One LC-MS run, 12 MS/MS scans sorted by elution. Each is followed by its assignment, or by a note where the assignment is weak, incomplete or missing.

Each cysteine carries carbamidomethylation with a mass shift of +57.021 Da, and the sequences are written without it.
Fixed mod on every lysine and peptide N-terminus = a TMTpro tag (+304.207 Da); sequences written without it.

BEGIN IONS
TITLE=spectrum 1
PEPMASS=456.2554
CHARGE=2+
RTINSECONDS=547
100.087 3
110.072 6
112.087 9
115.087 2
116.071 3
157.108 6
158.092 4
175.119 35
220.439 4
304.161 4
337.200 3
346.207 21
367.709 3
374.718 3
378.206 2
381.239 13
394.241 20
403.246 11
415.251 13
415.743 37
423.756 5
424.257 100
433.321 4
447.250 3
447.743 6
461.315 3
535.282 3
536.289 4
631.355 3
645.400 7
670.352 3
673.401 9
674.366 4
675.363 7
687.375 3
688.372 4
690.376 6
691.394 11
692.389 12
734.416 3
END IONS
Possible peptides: not identified

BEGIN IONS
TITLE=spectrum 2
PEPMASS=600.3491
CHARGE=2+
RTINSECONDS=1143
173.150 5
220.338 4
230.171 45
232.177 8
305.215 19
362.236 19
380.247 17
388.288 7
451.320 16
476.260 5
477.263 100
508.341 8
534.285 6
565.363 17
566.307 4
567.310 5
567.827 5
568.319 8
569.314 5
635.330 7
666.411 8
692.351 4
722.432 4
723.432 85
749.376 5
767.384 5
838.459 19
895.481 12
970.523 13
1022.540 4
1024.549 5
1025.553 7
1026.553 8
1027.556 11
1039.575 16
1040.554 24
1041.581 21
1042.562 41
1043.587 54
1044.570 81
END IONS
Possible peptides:
#1 GDTGGGK [tentative]
Interpreted peaks: 477.263 = b(2); 723.432 = y(5); 305.215 = intact tag; 362.236 = b(1); 838.459 = y(6); 565.363 = y(3); 451.320 = y(1); 508.341 = y(2); 635.330 = b(4); 749.376 = b(6); 692.351 = b(5)

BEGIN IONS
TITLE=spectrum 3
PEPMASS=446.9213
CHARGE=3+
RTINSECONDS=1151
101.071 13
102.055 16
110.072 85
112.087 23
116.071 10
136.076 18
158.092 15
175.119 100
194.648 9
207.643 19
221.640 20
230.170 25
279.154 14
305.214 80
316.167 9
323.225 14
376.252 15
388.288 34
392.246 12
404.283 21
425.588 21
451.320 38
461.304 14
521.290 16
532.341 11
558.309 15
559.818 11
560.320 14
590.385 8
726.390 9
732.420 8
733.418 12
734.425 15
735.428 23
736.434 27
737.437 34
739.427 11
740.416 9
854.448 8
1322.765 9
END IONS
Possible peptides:
#1 VQM(+15.99)ESIRR [tentative]
Interpreted peaks: 175.119 = y(1); 305.214 = intact tag; 112.087 = immonium R-NH3; 404.283 = b(1); 425.588 = prec-CH4SO+++; 102.055 = immonium E; 158.092 = y(1)-NH3; 101.071 = immonium Q; 532.341 = b(2)

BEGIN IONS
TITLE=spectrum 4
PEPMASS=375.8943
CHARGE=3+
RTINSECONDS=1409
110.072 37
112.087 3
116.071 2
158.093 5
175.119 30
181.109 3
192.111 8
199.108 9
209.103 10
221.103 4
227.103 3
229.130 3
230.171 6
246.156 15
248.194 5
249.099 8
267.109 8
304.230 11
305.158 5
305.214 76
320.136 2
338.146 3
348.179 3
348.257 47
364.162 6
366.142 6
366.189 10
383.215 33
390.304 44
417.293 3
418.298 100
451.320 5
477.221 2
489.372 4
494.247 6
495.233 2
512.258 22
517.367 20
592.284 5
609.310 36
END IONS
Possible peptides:
#1 LVPEHAR [confident]
Interpreted peaks: 418.298 = b(1); 305.214 = intact tag; 390.304 = a(1); 110.072 = immonium H; 609.310 = y(5); 383.215 = y(3); 175.119 = y(1); 512.258 = y(4); 517.367 = b(2); 246.156 = y(2); 209.103 = internal-HA; 366.189 = y(3)-NH3; 199.108 = internal-PE-CO; 249.099 = internal-EH-H2O; 267.109 = internal-EH; 192.111 = y(3)++; 494.247 = y(4)-H2O; 364.162 = internal-PEH; 592.284 = y(5)-NH3; 305.158 = y(5)++; 158.093 = y(1)-NH3; 489.372 = a(2); 181.109 = internal-HA-CO; 229.130 = y(2)-NH3; 227.103 = internal-PE; 112.087 = immonium R-NH3; 338.146 = internal-EHA; 320.136 = internal-EHA-H2O; 495.233 = y(4)-NH3

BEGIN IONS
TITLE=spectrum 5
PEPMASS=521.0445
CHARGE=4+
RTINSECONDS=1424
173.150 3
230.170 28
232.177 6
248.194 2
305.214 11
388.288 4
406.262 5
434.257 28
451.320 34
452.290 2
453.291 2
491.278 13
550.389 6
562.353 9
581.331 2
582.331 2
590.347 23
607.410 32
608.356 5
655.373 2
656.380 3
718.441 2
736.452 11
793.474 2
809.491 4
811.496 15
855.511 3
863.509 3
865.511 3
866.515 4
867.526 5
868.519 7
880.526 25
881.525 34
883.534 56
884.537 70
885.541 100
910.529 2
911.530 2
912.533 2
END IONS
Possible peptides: unassigned

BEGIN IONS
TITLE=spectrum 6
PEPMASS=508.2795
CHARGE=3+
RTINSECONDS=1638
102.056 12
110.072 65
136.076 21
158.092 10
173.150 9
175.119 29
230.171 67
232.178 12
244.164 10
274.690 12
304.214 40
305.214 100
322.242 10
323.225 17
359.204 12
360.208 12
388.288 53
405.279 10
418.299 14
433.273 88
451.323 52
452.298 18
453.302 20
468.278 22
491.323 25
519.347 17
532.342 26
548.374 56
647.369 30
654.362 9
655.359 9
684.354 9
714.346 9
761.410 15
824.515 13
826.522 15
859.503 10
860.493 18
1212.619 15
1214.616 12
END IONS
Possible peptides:
#1 YMDSDKR [leaning]
Interpreted peaks: 305.214 = intact tag; 304.214 = y(2)++; 175.119 = y(1); 468.278 = b(1); 136.076 = immonium Y; 158.092 = y(1)-NH3; 714.346 = b(3)

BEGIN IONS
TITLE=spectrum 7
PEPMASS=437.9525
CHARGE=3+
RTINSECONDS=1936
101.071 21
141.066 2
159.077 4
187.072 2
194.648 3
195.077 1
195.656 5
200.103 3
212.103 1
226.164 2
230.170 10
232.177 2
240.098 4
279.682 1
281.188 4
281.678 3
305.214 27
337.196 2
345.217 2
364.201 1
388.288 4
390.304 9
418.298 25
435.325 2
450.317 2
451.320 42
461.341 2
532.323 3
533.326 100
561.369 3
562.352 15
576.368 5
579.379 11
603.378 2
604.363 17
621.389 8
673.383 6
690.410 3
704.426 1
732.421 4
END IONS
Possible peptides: none found

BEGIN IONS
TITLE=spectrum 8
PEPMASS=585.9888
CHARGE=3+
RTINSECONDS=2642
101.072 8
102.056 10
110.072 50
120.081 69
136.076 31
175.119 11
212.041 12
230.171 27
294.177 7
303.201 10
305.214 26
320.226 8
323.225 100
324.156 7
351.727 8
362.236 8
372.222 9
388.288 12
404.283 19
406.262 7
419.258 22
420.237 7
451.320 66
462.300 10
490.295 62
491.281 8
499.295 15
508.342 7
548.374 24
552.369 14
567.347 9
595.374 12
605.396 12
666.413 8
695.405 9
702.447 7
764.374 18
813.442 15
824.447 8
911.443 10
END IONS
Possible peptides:
#1 EQSDFHLGSK [tentative]
Interpreted peaks: 120.081 = immonium F; 451.320 = y(1); 110.072 = immonium H; 305.214 = intact tag; 764.374 = b(4); 595.374 = y(3); 911.443 = b(5); 102.056 = immonium E; 101.072 = immonium Q; 406.262 = a(1)

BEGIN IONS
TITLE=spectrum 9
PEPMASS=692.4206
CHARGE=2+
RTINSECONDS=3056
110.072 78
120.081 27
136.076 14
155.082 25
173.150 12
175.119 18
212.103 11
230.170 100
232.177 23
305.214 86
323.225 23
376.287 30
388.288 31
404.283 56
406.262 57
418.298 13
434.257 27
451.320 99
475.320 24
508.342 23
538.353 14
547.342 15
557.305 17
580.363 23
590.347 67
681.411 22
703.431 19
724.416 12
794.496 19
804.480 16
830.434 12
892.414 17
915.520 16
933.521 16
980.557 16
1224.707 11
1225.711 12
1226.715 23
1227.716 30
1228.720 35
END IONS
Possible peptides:
#1 VADLTEK [fairly confident]
Interpreted peaks: 451.320 = y(1); 305.214 = intact tag; 590.347 = b(3); 404.283 = b(1); 376.287 = a(1); 475.320 = b(2); 580.363 = y(2); 681.411 = y(3); 703.431 = b(4); 794.496 = y(4); 933.521 = b(6); 804.480 = b(5); 980.557 = y(6)

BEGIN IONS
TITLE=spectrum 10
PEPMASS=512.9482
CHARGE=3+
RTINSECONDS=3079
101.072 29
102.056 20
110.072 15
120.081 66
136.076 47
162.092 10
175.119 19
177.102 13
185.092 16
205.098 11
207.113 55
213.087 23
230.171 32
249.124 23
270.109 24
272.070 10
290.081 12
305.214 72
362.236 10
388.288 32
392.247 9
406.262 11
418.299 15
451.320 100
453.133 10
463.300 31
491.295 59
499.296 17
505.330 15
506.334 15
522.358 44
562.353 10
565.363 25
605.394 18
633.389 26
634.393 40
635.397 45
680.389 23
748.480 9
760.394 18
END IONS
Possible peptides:
#1 WPGDPDNK [fairly confident]
Interpreted peaks: 451.320 = y(1); 305.214 = intact tag; 491.295 = b(1); 463.300 = a(1); 565.363 = y(2); 270.109 = internal-PGD; 680.389 = y(3); 760.394 = b(4)

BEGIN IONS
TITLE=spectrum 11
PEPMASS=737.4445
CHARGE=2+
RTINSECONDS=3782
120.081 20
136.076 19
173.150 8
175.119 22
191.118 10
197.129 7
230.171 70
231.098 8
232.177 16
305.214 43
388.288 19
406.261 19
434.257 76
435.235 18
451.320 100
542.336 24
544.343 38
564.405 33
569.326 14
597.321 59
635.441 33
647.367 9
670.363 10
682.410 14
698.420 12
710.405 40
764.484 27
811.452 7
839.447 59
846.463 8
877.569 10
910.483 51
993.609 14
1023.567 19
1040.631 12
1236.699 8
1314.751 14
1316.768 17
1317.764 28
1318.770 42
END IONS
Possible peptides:
#1 EYIEALK [fairly confident]
Interpreted peaks: 451.320 = y(1); 434.257 = b(1); 597.321 = b(2); 839.447 = b(4); 910.483 = b(5); 305.214 = intact tag; 710.405 = b(3); 564.405 = y(2); 635.441 = y(3); 764.484 = y(4); 136.076 = immonium Y; 1023.567 = b(6); 406.261 = a(1); 569.326 = a(2); 682.410 = a(3); 1040.631 = y(6); 877.569 = y(5); 811.452 = a(4)

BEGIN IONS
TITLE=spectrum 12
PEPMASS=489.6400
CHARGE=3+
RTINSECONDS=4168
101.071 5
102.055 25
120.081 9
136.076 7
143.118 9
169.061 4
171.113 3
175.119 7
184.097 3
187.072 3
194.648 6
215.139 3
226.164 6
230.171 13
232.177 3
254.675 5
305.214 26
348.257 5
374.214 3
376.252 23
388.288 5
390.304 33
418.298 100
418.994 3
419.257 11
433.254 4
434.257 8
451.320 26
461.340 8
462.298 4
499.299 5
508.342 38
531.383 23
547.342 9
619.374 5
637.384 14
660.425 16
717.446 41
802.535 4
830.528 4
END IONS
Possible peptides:
#1 IIEGLEGK [fairly confident]
Interpreted peaks: 418.298 = b(1); 717.446 = b(4); 508.342 = y(2); 390.304 = a(1); 305.214 = intact tag; 451.320 = y(1); 102.055 = immonium E; 531.383 = b(2); 660.425 = b(3); 637.384 = y(3); 143.118 = internal-GL-CO; 226.164 = y(1)++; 619.374 = y(3)-H2O; 254.675 = y(2)++; 169.061 = internal-EG-H2O; 830.528 = b(5); 802.535 = a(5); 187.072 = internal-EG; 171.113 = internal-GL

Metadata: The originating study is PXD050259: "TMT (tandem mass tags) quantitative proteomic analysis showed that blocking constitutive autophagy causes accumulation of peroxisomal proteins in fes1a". Sample species: Arabidopsis thaliana. Nine-day-old seedlings were lysed in SDT buffer, digested with trypsin by FASP, and 100 µg peptides per sample were TMT-labelled. The pooled peptides were fractionated and analysed by LC-MS/MS on a Q Exactive HF. Conditions of this sample: material: seedlings; medium: MS solid medium. Protein cleavage by trypsin. Data were collected with HCD fragmentation on Q Exactive HF.